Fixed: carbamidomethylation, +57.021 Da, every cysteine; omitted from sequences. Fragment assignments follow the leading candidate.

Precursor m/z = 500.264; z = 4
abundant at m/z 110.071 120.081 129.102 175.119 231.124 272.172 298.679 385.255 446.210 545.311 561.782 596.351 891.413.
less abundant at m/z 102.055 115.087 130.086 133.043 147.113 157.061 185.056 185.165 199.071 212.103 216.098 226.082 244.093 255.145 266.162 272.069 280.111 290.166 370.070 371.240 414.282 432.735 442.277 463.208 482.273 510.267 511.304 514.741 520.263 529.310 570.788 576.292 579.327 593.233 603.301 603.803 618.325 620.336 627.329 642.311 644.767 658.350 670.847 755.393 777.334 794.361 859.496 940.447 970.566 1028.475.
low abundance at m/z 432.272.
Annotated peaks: y1 +R (175.119) | y3 +CQ (463.208) | y4 +I (576.292) | y5 +W[Dioxidation] (794.361) | y6 +P (891.413) | y6(2+) (446.210) | y7 +H (1028.475) | y7(2+) (514.741) | y10(2+) +ALK (670.847) | b3 +RIT (371.240) | b4 +A (442.277) | b5 +S (529.310) | b6 +E (658.350) | b9 +ALK (970.566) | y5-NH3 (777.334) | b5-H2O (511.304) | b10-H2O(2+) (545.311) | a4 (414.282) | immonium E (102.055) | immonium H (110.071) | immonium C(cam) (133.043)
Likeliest peptide: RITASEALKHPW[Dioxidation]ICQR (confidence 90%)
PTMs: dioxidation on W12
Matched intensity: 37%
Backbone bonds with an ion: 10 of 15
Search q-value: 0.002
From protein: Calcium/calmodulin-dependent protein kinase type II subunit delta (CAMK2D, Q13557)
Species: Homo sapiens

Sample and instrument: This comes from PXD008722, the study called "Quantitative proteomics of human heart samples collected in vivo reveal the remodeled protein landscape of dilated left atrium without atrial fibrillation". Organism: Homo sapiens. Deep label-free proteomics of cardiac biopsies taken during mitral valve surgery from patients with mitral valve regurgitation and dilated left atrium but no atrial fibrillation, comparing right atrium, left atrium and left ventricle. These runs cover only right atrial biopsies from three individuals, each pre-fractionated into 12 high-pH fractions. The sample: material: right atrium biopsy; clinical group: mitral valve regurgitation; fraction: 6. Protease used: trypsin. Which instrument and fragmentation? Q Exactive and HCD.